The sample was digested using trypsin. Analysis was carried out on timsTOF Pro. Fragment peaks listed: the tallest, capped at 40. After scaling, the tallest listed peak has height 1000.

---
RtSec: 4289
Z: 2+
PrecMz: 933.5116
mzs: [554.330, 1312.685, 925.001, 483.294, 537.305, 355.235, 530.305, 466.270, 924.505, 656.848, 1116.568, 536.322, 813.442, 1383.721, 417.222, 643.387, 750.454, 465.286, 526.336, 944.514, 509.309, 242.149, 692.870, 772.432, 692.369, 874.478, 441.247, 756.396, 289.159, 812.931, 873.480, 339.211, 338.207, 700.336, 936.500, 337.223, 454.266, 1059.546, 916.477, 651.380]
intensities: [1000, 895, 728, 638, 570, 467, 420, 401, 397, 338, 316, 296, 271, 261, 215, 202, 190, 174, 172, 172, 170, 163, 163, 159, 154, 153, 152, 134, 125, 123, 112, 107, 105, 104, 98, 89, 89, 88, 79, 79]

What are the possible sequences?
QLLQAPVGDATEILQNR
Conf.: 99%
Competing matches: -

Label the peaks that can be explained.
554.330 = b5+, 1312.685 = y12+, 925.001 = p-NH3++, 483.294 = b4+, 537.305 = b5-NH3+, 355.235 = b3+, 530.305 = y4+, 466.270 = b4-NH3+, 924.505 = p-H2O++, 656.848 = y12++, 1116.568 = y10+, 536.322 = b5-H2O+, 1383.721 = y13+, 417.222 = y3+, 643.387 = y5+, 750.454 = b7+, 465.286 = b4-H2O+, 526.336 = a5+, 944.514 = y8+, 242.149 = b2+, 692.870 = y13++ 13C, 772.432 = y6+, 692.369 = y13++, 756.396 = y14++, 289.159 = y2+, 812.931 = y15++, 873.480 = y7+, 338.207 = b3-NH3+, 337.223 = b3-H2O+, 1059.546 = y9+, 651.380 = b6+

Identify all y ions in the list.
y2, y3, y4, y5, y6, y7, y8, y9, y10, y12, y13, y14 and y15.

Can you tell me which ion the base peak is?
That's b5+ at m/z 554.330, in other words the first 5 residues (QLLQA), charge 1+.